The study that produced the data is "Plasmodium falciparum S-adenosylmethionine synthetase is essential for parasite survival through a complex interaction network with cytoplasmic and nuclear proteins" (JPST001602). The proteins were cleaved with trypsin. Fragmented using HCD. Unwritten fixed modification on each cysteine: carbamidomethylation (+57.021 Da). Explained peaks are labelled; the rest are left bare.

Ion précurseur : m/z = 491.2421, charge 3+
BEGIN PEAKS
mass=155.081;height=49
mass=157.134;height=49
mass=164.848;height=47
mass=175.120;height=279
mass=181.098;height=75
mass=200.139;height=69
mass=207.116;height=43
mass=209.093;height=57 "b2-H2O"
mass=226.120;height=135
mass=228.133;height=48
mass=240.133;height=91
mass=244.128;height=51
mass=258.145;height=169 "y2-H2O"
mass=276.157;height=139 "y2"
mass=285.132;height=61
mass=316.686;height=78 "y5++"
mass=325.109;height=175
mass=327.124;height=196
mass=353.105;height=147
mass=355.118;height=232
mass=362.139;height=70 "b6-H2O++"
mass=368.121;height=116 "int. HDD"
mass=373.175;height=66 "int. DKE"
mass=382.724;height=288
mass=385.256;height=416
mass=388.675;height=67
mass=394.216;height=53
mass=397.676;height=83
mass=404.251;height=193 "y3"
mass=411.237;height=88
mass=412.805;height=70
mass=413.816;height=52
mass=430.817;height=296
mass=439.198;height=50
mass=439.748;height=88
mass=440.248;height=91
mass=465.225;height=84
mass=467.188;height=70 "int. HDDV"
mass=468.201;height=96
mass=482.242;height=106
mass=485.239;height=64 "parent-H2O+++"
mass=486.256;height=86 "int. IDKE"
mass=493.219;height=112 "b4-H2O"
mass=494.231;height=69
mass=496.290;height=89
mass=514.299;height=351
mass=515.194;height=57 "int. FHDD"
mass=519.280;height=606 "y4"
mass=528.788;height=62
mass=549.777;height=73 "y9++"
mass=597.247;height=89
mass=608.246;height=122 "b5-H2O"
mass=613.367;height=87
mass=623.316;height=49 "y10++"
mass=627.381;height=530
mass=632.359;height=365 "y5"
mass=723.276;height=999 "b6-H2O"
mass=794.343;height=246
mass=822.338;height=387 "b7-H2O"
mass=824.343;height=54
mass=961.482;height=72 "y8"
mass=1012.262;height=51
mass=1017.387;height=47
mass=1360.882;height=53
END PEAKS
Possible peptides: {"EPFHDDVIDKEK": "99%"}
Modified residues: none; Monoisotopic mass: 1470.6991 Da; Precursor error: +3.7 ppm; Intensity explained: 42%